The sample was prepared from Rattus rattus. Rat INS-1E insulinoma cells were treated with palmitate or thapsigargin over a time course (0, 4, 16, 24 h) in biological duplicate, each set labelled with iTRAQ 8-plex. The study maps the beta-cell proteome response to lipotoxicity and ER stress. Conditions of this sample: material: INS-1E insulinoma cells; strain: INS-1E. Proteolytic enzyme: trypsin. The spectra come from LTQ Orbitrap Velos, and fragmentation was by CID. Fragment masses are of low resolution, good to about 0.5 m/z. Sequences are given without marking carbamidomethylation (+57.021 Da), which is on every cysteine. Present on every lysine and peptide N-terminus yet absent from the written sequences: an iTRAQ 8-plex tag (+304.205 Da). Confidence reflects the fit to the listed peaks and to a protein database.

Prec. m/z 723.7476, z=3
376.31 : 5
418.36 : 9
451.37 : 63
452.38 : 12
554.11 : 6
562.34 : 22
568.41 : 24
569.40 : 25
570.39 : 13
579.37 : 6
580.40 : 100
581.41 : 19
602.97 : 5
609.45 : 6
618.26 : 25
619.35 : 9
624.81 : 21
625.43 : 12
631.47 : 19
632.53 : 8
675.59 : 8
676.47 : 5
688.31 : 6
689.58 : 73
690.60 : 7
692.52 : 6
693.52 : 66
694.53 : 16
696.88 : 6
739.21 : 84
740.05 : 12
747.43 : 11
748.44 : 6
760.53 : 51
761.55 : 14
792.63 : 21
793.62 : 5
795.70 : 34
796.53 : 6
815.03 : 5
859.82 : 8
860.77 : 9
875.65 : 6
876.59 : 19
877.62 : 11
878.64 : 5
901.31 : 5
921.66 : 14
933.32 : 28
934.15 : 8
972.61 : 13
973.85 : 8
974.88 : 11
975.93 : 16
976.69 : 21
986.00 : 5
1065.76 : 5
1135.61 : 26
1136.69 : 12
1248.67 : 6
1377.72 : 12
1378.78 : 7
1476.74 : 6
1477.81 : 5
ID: LNVEPDYLEVLEK
Match probability: 99%
Mods: only the fixed ones | Calculated mass: 2168.2190 Da | Precursor mass error: +0.9 ppm | Bond coverage: 10 of 12 | Residues whose order the peaks leave open: N2-V3, P5-D6
Ion assignments: 418.36 b1+ | 451.37 y1+ | 452.38 y1+ iso1 | 562.34 y2-H2O+ | 568.41 b7++ | 580.40 y2+ | 581.41 y2+ iso1 | 624.81 b8++ | 631.47 b3+ | 632.53 b3+ iso1 | 675.59 y3-H2O+ | 689.58 b9++ | 693.52 y3+ | 694.53 y3+ iso1 | 739.21 b10++ | 760.53 b4+ | 761.55 b4+ iso1 | 792.63 y4+ | 793.62 y4+ iso1 | 795.70 b11++ | 876.59 y12++ | 921.66 y5+ | 972.61 b6+ | 1135.61 b7+ | 1136.69 b7+ iso1 | 1248.67 b8+ | 1377.72 b9+ | 1378.78 b9+ iso1 | 1476.74 b10+ | 1477.81 b10+ iso1